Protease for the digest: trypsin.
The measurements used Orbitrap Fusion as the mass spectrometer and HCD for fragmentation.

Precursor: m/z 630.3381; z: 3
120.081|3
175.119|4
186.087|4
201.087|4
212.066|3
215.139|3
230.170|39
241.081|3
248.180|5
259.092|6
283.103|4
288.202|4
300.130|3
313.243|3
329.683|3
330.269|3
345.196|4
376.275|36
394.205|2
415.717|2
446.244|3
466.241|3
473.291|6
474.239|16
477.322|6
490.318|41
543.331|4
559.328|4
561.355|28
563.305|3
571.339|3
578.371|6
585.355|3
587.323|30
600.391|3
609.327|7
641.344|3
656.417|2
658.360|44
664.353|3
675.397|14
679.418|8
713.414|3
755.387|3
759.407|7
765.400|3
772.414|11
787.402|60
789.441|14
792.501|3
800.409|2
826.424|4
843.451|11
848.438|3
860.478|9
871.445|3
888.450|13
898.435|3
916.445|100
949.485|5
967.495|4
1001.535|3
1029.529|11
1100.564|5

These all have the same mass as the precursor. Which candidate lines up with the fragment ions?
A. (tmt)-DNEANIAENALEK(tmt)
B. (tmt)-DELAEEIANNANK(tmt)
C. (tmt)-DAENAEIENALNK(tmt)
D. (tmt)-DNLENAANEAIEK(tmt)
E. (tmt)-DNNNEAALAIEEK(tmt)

Answer B: (tmt)-DELAEEIANNANK(tmt).

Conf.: 0.99
Ion assignments: 186.087 -> int. AN; 201.087 -> int. AE; 230.170 -> whole tag; 241.081 -> int. EE-H2O; 259.092 -> int. EE; 300.130 -> int. ANN; 345.196 -> b1; 376.275 -> y1; 446.244 -> a2; 473.291 -> y2-NH3; 474.239 -> b2; 490.318 -> y2; 559.328 -> a3; 561.355 -> y3; 587.323 -> b3; 658.360 -> b4; 675.397 -> y4; 759.407 -> a5; 772.414 -> y5-NH3; 787.402 -> b5; 789.441 -> y5; 843.451 -> y6-NH3; 860.478 -> y6; 888.450 -> a6; 898.435 -> b6-H2O; 916.445 -> b6; 1001.535 -> a7; 1029.529 -> b7; 1100.564 -> b8